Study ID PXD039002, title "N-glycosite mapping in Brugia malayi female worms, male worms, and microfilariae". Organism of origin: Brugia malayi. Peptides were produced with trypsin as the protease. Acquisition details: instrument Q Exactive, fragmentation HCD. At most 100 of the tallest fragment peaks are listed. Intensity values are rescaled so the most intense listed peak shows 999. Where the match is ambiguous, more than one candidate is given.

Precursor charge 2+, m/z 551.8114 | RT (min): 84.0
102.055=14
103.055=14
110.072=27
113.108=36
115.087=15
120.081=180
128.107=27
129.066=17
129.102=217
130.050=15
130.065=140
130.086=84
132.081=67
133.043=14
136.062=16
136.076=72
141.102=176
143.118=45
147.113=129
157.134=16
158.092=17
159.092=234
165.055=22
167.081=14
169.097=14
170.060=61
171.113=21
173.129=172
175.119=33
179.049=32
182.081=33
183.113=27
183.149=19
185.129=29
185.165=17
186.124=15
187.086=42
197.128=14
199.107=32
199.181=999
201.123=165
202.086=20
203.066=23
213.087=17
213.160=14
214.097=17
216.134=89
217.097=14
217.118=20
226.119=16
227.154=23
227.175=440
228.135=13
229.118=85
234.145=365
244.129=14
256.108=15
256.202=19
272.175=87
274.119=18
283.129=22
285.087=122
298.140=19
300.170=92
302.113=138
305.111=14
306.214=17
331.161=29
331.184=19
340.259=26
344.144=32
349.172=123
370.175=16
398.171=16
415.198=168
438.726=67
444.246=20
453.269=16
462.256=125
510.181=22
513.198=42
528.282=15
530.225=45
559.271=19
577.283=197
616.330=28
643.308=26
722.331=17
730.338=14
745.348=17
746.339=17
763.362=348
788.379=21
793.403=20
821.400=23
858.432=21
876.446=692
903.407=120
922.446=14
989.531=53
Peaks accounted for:
- 147.113: y1 +K
- 234.145: y2 +S
- 349.172: y3 +D
- 462.256: y4 +L
- 577.283: y5 +D
- 763.362: y6 +W
- 876.446: y7 +I
- 438.726: y7^2
- 989.531: y8 +I
- 227.175: b2 +II
- 340.259: b3 +I
- 129.102: y1-H2O
- 130.086: y1-NH3
- 216.134: y2-H2O
- 217.118: y2-NH3
- 331.161: y3-H2O
- 444.246: y4-H2O
- 559.271: y5-H2O
- 745.348: y6-H2O
- 746.339: y6-NH3
- 858.432: y7-H2O
- 199.181: a2
- 201.123: int. DL-CO
- 203.066: int. DS
- 229.118: int. DL
- 272.175: int. IW-CO
- 274.119: int. WD-CO
- 300.170: int. IW
- 302.113: int. WD
- 344.144: int. DLD
- 415.198: int. IWD
- 528.282: int. IIWD
- 530.225: int. WDLD
- 159.092: imm. W
Candidate: IIIWDLDSK
Certainty: 0.99
Formula: C52H83N11O15 | Calculated mass: 1101.6070 Da | Mass error: +1.1 ppm | Share of listed intensity explained: 69% | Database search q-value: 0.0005 | Neutral mass: 1101.608 Da | Residues the ladder does not order: none